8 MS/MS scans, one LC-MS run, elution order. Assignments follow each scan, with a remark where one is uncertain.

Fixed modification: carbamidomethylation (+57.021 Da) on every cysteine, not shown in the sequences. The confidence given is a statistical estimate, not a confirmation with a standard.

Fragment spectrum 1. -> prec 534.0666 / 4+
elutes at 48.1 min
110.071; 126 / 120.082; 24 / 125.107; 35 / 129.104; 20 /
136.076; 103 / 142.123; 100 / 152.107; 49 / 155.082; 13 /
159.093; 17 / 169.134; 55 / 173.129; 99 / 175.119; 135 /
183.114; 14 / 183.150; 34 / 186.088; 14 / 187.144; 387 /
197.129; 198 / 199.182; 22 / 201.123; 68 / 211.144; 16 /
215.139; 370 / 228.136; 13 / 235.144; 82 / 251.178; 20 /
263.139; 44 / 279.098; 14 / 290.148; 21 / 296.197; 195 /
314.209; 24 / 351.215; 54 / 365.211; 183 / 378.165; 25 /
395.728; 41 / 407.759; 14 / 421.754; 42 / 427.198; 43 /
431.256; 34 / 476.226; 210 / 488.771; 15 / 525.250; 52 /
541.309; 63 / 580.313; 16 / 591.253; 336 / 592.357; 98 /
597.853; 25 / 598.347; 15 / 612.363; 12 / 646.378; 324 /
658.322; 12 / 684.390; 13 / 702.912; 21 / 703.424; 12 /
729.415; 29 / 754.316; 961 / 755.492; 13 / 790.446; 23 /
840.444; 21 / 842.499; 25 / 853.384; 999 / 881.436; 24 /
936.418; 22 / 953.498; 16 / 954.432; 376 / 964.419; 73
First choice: RQPPLHLPLAGPEVVTRPR
Confidence: highly likely, 90%
Mods: none | Elemental formula: C96H161N31O24 | Precursor mass error: +2.0 ppm | Cleavages seen: 6 of 18 | From protein: Rho GTPase-activating protein SYDE1 (Syde1, Q9DBZ9) | Position in protein: 622-640 | Organism: Mus musculus
Peak identities:
175.119 → y1
541.309 → y10(2+)
597.853 → y11(2+)
646.378 → y12(2+)
431.256 → y12(3+)
702.912 → y13(2+)
592.357 → b5
729.415 → b6
365.211 → b6(2+)
842.499 → b7
421.754 → b7(2+)
110.071 → imm(H)
Likely also present: LTVYDWDR (2+, m/z 534.26): b2 215.139, y2 290.148, b3 314.209, y3 476.226, y4 591.253, y5 754.316, y6 853.384, y7 954.432

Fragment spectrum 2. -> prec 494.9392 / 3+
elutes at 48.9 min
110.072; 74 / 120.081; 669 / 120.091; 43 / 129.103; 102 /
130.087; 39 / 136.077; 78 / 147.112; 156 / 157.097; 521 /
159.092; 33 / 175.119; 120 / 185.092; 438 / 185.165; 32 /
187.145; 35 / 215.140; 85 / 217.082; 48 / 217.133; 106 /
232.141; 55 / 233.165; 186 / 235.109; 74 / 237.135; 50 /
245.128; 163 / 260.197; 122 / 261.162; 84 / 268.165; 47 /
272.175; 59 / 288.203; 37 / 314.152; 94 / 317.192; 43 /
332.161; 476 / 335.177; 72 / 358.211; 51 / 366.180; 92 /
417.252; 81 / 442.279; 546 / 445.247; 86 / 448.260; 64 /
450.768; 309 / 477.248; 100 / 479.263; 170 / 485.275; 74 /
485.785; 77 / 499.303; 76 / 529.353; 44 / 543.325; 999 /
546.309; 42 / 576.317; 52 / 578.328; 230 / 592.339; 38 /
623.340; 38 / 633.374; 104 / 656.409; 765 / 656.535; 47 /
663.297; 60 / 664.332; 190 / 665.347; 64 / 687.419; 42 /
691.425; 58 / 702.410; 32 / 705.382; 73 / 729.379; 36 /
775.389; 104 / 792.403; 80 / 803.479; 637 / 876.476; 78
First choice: VHELVLQSELGMK
Confidence: highly likely, 90%
Mods: none | Elemental formula: C65H111N17O20S | Precursor mass error: +3.1 ppm | Cleavages seen: 9 of 12 | From protein: Probable leucine--tRNA ligase, mitochondrial (Lars2, Q8VDC0) | Position in protein: 865-877 | Organism: Mus musculus
Peak identities:
147.112 → y1
335.177 → y3
448.260 → y4
664.332 → y6
792.403 → y7
237.135 → b2
366.180 → b3
479.263 → b4
578.328 → b5
691.425 → b6
129.103 → y1-H2O
130.087 → y1-NH3
445.247 → b8-NH3(2+)
110.072 → imm(H)
Likely also present: SPFITPIGR (2+, m/z 494.28): y1 175.119, b2 185.092, y2 232.141, b3 332.161, y4 442.279, y5 543.325, y6 656.409, y7 803.479

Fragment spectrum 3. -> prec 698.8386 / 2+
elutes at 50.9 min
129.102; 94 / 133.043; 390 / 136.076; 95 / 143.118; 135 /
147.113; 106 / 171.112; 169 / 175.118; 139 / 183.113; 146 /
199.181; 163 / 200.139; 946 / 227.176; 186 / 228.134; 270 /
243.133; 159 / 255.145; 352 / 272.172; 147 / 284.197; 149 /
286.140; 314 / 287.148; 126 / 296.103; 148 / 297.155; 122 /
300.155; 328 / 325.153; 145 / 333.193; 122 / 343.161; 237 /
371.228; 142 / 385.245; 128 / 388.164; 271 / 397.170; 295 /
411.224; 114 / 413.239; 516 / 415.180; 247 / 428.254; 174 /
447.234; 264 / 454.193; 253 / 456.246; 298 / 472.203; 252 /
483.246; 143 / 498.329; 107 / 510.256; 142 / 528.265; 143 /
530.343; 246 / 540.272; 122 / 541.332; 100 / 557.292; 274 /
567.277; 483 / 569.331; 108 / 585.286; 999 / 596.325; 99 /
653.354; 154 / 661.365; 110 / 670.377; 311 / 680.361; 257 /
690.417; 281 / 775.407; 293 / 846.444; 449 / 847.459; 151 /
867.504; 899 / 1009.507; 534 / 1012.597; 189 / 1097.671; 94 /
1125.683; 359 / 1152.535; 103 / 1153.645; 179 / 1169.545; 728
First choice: NLCYANTINWK
Confidence: almost certain, 99%
Mods: only the fixed ones | Elemental formula: C62H93N17O18S | Precursor mass error: +1.5 ppm | Cleavages seen: 8 of 10 | From protein: Epidermal growth factor receptor (Egfr, Q01279) | Position in protein: 468-478 | Organism: Mus musculus
Peak identities:
147.113 → y1
333.193 → y2
447.234 → y3
661.365 → y5
775.407 → y6
846.444 → y7
1009.507 → y8
1169.545 → y9
228.134 → b2
388.164 → b3
129.102 → y1-H2O
200.139 → a2
133.043 → imm(C(cam))
136.076 → imm(Y)
Likely also present: ILFRPVASQLPR (2+, m/z 698.93): y1 175.118, b2 227.176, y2 272.172, b4 530.343, y8 867.504, b9 1012.597, b10 1125.683

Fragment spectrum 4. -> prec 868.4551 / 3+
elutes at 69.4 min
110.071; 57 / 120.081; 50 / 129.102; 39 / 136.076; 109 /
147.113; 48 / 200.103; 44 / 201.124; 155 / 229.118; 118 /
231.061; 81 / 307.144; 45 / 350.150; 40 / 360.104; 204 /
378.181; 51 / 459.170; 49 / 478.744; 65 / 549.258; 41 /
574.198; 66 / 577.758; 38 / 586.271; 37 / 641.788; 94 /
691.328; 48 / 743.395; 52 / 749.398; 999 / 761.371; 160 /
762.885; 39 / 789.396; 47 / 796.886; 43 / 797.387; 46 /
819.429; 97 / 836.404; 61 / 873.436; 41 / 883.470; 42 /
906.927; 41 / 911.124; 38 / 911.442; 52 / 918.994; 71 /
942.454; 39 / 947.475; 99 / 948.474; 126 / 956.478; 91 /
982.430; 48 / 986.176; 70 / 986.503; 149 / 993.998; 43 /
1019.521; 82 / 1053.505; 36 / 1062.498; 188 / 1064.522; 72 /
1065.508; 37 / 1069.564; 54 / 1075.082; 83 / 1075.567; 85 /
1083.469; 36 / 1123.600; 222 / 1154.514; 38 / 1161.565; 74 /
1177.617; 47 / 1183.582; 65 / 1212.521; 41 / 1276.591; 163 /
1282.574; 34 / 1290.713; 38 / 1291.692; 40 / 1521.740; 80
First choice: DLEPPSQAAGINVEIIHSEASANLK
Confidence: highly likely, 90%
Mods: none | Elemental formula: C112H183N31O40 | Precursor mass error: +7.5 ppm | Cleavages seen: 8 of 24 | From protein: Inverted formin-2 (Inf2, Q0GNC1) | Position in protein: 854-878 | Organism: Mus musculus
Peak identities:
147.113 → y1
819.429 → y8
956.478 → y9
478.744 → y9(2+)
1069.564 → y10
883.470 → y17(2+)
918.994 → y18(2+)
1123.600 → y22(2+)
749.398 → y22(3+)
229.118 → b2
129.102 → y1-H2O
201.124 → a2
200.103 → int AAG
110.071 → imm(H)

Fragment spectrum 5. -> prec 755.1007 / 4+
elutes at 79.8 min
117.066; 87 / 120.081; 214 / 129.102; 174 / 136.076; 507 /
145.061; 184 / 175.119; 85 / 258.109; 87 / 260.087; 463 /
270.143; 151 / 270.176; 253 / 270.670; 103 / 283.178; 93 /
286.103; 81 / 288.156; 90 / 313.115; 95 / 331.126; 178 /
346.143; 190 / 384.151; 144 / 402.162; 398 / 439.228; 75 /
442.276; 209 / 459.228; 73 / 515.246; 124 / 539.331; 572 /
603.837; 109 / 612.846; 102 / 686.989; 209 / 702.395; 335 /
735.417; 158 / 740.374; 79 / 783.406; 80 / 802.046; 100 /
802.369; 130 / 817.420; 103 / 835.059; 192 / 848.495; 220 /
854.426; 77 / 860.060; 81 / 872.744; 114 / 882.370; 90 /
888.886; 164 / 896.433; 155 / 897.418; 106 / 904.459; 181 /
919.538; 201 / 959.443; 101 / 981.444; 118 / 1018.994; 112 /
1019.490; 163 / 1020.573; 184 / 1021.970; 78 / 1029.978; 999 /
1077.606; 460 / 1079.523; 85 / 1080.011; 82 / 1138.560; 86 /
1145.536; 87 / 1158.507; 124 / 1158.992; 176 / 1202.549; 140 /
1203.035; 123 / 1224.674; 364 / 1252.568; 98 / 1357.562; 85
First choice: SGDAAIVDM[Oxidation]VPGKPM[Oxidation]CVESFSDYSPLGR
Confidence: more likely than not, 70%
Could also be: SGDAAIVDMVPGKP[Oxidation]M[Oxidation]CVESFSDYSPLGR - less likely, 15%
Localization is not certain.
From protein: Elongation factor 1-alpha (Eef1a1, Q3TII3) | Position in protein: 396-423 | Organism: Mus musculus
Peak identities for the first candidate:
175.119 → y1
442.276 → y4
1021.970 → y18(2+)
1202.549 → y21(2+)
835.059 → y22(3+)
872.744 → y23(3+)
896.433 → y24(3+)
145.061 → b2
260.087 → b3
331.126 → b4
402.162 → b5
515.246 → b6
313.115 → b4-H2O
384.151 → b5-H2O
117.066 → a2
258.109 → int DAA
283.178 → int PGK
120.081 → imm(F)
136.076 → imm(Y)

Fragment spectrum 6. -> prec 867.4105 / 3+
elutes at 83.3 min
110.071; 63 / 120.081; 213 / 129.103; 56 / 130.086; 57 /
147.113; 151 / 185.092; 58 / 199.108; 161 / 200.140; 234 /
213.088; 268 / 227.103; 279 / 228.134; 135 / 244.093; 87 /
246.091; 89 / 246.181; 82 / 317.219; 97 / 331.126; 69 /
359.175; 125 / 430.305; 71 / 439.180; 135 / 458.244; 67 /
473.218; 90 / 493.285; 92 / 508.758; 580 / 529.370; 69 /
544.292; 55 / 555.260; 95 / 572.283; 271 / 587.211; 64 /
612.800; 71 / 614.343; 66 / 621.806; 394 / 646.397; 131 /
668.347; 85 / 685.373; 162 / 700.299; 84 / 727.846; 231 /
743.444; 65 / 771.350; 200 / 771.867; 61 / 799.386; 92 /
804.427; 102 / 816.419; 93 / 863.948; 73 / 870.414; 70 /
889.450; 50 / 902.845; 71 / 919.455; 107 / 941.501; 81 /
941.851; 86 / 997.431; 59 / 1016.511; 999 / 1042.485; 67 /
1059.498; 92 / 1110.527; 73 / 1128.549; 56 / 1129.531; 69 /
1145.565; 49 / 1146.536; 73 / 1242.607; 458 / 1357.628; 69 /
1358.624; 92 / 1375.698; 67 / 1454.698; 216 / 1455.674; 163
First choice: NLMNVLMNESPDPEPDCDVLAVK
Confidence: almost certain, 99%
Mods: only the fixed ones | Elemental formula: C109H178N28O39S3 | Precursor mass error: +4.9 ppm | Cleavages seen: 19 of 22 | From protein: Trafficking protein particle complex subunit 11 (Trappc11, B2RXC1) | Position in protein: 537-559 | Organism: Mus musculus
Peak identities:
147.113 → y1
246.181 → y2
317.219 → y3
430.305 → y4
529.370 → y5
804.427 → y7
919.455 → y8
1016.511 → y9
508.758 → y9(2+)
1145.565 → y10
1242.607 → y11
621.806 → y11(2+)
1357.628 → y12
1454.698 → y13
727.846 → y13(2+)
771.350 → y14(2+)
228.134 → b2
359.175 → b3
473.218 → b4
572.283 → b5
685.373 → b6
816.419 → b7
1059.498 → b9
1146.536 → b10
1358.624 → b12
1455.674 → b13
129.103 → y1-H2O
130.086 → y1-NH3
612.800 → y11-H2O(2+)
555.260 → b5-NH3
668.347 → b6-NH3
799.386 → b7-NH3
1042.485 → b9-NH3
200.140 → a2
544.292 → a5
185.092 → int SP
199.108 → int PE-CO
213.088 → int PD
227.103 → int PE
244.093 → int NE
246.091 → int MN
331.126 → int NES
439.180 → int PDPE
458.244 → int LMNV
587.211 → int PDCDV
700.299 → int PDCDVL

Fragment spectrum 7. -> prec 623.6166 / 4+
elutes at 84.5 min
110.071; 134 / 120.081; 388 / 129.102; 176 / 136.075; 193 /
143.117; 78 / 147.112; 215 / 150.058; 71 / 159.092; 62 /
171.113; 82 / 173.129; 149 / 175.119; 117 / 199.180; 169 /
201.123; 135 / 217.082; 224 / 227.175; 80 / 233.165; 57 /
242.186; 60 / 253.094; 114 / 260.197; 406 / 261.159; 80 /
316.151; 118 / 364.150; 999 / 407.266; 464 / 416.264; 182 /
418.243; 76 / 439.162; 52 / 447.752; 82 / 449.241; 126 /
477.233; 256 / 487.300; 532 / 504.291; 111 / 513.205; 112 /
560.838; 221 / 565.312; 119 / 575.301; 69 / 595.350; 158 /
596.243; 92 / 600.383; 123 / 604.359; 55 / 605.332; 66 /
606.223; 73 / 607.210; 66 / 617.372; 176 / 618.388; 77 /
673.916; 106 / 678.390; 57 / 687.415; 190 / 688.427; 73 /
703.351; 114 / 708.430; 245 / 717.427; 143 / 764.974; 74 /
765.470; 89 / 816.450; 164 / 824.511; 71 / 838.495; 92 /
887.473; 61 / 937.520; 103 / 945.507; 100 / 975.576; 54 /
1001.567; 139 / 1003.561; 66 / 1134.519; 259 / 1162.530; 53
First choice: LLPLHHLPAQLLSIEESLALQR
Confidence: almost certain, 99%
Mods: none | Elemental formula: C114H191N31O31 | Precursor mass error: +2.0 ppm | Cleavages seen: 13 of 21 | From protein: DNA-directed RNA polymerase II subunit GRINL1A (Polr2m, Q6P6I6) | Position in protein: 291-312 | Organism: Mus musculus
Peak identities:
175.119 → y1
416.264 → y3
487.300 → y4
600.383 → y5
687.415 → y6
816.450 → y7
945.507 → y8
227.175 → b2
824.511 → b7
560.838 → b10(2+)
617.372 → b11(2+)
673.916 → b12(2+)
717.427 → b13(2+)
838.495 → b15(2+)
708.430 → b13-H2O(2+)
764.974 → b14-H2O(2+)
765.470 → b14-NH3(2+)
937.520 → b17-H2O(2+)
199.180 → a2
110.071 → imm(H)

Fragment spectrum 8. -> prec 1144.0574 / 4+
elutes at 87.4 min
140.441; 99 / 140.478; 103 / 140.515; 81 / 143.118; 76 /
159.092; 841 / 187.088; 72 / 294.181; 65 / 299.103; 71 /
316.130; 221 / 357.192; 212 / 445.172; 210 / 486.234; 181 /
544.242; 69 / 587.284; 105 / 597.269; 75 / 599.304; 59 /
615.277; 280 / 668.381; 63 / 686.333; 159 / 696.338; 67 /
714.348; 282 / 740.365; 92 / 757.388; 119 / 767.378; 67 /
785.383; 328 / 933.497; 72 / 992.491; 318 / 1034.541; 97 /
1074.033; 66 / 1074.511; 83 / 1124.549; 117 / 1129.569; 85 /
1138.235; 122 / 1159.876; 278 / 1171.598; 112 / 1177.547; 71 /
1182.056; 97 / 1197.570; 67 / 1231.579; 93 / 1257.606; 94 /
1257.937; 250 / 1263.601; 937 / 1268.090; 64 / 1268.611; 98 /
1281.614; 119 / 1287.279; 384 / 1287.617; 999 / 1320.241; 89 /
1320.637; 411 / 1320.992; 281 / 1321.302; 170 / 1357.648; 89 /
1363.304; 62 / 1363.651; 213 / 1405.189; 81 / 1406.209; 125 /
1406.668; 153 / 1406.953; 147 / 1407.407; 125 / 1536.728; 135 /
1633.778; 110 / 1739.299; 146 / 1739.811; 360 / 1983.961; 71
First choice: GLWEEVAPTLPDGHFDGILYDTYPLSEEAWHTHQFNFIK
Confidence: highly likely, 90%
Mods: none | Elemental formula: C215H298N50O62 | Precursor mass error: +6.6 ppm | Cleavages seen: 17 of 38 | From protein: Guanidinoacetate N-methyltransferase (Gamt, O35969) | Position in protein: 115-153 | Organism: Mus musculus
Peak identities:
668.381 → y5
933.497 → y7
1034.541 → y8
1171.598 → y9
1983.961 → y16
992.491 → y16(2+)
1074.033 → y17(2+)
1124.549 → y18(2+)
1182.056 → y19(2+)
1263.601 → y20(2+)
1405.189 → y23(2+)
1739.299 → y29(2+)
1159.876 → y29(3+)
1197.570 → y30(3+)
1287.279 → y33(3+)
1363.304 → y35(3+)
357.192 → b3
486.234 → b4
615.277 → b5
714.348 → b6
785.383 → b7
597.269 → b5-H2O
696.338 → b6-H2O
767.378 → b7-H2O
143.118 → a2
587.284 → a5
757.388 → a7
316.130 → int WE
445.172 → int WEE
544.242 → int WEEV
159.092 → imm(W)
1287.617 → y33(3+) 13C
1739.811 → y29(2+) 13C

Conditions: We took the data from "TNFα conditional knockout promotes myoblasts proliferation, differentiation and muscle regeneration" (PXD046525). Sample: Mus musculus. Conditions of this sample: material: primary myoblasts; genotype: floxed control (Tnf flox); time: 2 days differentiation; extract: cytoplasmic protein fraction. The enzyme used for digestion was trypsin. Instrument: Orbitrap Exploris 480, HCD.